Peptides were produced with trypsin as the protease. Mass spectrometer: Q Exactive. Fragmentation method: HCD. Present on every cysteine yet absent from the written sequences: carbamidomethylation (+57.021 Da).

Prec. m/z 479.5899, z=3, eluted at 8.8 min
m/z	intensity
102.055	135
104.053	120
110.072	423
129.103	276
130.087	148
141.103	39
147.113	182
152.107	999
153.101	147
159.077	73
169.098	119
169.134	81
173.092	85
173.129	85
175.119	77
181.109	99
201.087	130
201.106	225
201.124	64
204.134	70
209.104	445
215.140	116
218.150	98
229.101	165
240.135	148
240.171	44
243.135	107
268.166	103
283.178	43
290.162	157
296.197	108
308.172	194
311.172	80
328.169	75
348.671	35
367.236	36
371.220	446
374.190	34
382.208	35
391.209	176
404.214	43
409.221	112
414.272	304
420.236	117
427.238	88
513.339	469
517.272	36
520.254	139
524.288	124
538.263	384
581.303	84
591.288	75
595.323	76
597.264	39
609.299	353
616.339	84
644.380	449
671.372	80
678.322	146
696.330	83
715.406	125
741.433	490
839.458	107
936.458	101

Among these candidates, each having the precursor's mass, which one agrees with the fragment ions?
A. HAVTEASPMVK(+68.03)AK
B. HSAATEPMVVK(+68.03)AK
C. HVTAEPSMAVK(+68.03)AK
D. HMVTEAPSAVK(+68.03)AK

Option A. Matched b and y ions per candidate: 14 for A, 5 for B, 7 for C and 4 for D.

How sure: 99%
Labelled peaks: {"imm. E": 102.055, "imm. M": 104.053, "imm. H": 110.072, "y1-H2O": 129.103, "y1-NH3": 130.087, "y1": 147.113, "int(AS)": 159.077, "int(EA-CO)": 173.092, "a2": 181.109, "int(EA)": 201.087, "int(PM-CO)": 201.106, "y2-NH3": 201.124, "b2": 209.104, "y2": 218.150, "int(PM)": 229.101, "int(K(+68.03)A-CO)": 240.171, "int(K(+68.03)A)": 268.166, "b3-H2O": 290.162, "int(VK(+68.03))": 296.197, "b3": 308.172, "int(PMV)": 328.169, "b7²⁺": 348.671, "int(VK(+68.03)A)": 367.236, "y6²⁺": 371.220, "b4-H2O": 391.209, "b4": 409.221, "y3": 414.272, "int(MVK(+68.03))": 427.238, "y4": 513.339, "b5-H2O": 520.254, "int(PMVK(+68.03))": 524.288, "b5": 538.263, "a6": 581.303, "b6-H2O": 591.288, "int(PMVK(+68.03)A)": 595.323, "b6": 609.299, "y5": 644.380, "b7-H2O": 678.322, "b7": 696.330, "y6": 741.433}